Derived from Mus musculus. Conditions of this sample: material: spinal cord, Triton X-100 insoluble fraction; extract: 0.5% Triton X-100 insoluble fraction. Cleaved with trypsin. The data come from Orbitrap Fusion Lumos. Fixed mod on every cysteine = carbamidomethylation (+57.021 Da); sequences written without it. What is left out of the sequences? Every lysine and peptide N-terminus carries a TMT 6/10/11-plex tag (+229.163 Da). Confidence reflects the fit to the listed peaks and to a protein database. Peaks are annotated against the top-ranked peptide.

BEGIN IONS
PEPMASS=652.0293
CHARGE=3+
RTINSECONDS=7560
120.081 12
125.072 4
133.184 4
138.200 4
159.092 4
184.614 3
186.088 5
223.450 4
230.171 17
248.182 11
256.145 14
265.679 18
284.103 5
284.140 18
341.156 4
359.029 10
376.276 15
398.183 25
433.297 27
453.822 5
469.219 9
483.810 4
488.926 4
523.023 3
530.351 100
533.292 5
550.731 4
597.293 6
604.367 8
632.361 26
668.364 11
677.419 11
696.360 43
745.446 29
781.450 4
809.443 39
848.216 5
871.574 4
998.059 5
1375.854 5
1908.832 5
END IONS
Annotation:
y1 +K 376.276
y2 +G 433.297
y3 +P 530.351
y3^2 265.679
y4 +F 677.419
b3 +M(+15.99)YG 597.293
b4 +V 696.360
b5 +L 809.443
b3-64 533.292
b4-64 632.361
b5-64 745.446
a4 668.364
a5 781.450
int NA 186.088
int PW-28 256.145
int PW 284.140
int PWN 398.183
int PWNA 469.219
imm(F) 120.081
imm(W) 159.092
whole tag 230.171
First choice: M(+15.99)YGVLPWNAFPGK [0.99]
Intensity explained: 81% | Bonds covered: 7 of 12 | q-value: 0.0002 | Protein match: Myelin proteolipid protein (Plp1, P60202) | Protein positions: 206-218 | Taxon: Mus musculus | Measured neutral mass: 1953.066 Da | Stretches of unproven order: M1-G3, P6-A9